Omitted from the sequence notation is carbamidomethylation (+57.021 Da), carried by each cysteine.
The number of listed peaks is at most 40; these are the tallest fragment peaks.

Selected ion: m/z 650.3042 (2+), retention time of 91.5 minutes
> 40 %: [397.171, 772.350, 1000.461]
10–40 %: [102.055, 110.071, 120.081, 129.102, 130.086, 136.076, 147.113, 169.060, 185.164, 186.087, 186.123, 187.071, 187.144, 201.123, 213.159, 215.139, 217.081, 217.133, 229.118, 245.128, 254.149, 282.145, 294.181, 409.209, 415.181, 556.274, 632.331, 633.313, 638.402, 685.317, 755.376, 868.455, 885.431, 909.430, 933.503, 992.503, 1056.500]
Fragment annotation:
  147.113 y1 +K
  294.181 y2 +F
  409.209 y3 +D
  556.274 y4 +F
  685.317 y5 +E
  772.350 y6 +S
  885.431 y7 +I
  1000.461 y8 +D
  187.071 b2 +EG
  415.181 b4 +LD
  129.102 y1-18
  130.086 y1-17
  169.060 b2-18
  282.145 b3-18
  397.171 b4-18
  102.055 a1
  201.123 internal IS
  217.081 internal SE
  229.118 internal LD
  120.081 F immonium
Putative IDs:
- EGLDISEFDFK	0.70
- EGIDLSEFDFK	0.20
Leucine and isoleucine cannot be told apart here.
Precursor neutral mass: 1298.594 Da

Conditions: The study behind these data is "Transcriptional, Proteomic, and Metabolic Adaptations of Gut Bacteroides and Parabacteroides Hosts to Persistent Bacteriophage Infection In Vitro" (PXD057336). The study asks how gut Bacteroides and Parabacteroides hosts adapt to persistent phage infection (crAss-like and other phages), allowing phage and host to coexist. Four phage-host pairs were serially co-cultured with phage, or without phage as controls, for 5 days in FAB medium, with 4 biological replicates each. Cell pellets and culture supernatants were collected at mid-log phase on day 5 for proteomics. Digest: trypsin. Fragmentation: HCD; instrument: Orbitrap Exploris 480.